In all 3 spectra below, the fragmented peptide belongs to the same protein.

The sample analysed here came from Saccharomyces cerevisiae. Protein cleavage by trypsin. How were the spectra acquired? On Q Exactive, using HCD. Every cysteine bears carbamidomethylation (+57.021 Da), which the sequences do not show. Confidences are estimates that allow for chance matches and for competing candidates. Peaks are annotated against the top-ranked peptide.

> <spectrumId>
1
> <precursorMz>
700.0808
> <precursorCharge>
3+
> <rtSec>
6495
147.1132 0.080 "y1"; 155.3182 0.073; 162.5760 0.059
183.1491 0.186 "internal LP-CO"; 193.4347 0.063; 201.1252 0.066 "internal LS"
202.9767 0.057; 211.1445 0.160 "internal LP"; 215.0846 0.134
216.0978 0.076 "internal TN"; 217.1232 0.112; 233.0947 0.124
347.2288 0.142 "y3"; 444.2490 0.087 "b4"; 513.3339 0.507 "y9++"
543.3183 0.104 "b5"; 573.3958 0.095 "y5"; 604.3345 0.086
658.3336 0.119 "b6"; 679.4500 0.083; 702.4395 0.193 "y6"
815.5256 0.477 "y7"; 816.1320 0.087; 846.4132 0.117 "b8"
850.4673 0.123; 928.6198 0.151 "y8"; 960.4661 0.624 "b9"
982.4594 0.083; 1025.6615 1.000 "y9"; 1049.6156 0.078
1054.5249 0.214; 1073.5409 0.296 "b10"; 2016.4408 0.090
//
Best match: KTDVVDSTNLPILELLSLK, 90%

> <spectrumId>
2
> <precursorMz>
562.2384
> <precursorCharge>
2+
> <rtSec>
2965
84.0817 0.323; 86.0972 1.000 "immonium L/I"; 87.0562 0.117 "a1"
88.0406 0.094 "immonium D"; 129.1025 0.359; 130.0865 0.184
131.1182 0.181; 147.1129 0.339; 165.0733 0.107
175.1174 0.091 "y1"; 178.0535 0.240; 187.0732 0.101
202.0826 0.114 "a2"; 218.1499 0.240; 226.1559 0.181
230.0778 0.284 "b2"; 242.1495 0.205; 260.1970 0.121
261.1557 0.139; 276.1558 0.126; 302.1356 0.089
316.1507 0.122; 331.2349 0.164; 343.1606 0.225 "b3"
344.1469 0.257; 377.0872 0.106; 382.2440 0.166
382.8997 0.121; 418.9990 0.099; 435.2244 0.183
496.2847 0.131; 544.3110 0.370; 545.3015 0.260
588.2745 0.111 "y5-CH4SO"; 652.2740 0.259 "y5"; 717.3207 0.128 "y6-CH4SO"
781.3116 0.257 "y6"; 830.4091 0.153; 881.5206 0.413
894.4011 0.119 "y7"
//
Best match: NDLEDQM[Oxidation]SR, 98%

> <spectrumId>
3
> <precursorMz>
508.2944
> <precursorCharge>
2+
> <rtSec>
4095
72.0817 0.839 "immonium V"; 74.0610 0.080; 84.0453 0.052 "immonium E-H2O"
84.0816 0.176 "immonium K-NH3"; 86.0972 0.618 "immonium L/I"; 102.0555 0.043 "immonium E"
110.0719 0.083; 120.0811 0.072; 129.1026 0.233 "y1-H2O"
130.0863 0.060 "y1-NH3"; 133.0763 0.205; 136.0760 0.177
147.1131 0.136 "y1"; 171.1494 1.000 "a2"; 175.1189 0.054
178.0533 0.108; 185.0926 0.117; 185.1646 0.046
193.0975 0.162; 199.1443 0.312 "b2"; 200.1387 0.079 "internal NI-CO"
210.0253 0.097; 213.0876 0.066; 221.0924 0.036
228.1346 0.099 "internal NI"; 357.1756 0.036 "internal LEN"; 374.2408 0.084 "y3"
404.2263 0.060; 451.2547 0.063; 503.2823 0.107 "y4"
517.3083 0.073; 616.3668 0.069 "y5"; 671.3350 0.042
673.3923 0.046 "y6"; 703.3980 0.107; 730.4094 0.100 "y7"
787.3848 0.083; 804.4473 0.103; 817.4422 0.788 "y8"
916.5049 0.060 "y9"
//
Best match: VVSGGLENIK, 99%

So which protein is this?
WD repeat-containing protein JIP5 (JIP5, Q06214).

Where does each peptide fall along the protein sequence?
KTDVVDSTNLPILELLSLK (7-25), NDLEDQMSR (312-320), VVSGGLENIK (384-393).

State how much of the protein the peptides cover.
38 of 492 residues; coverage 8%.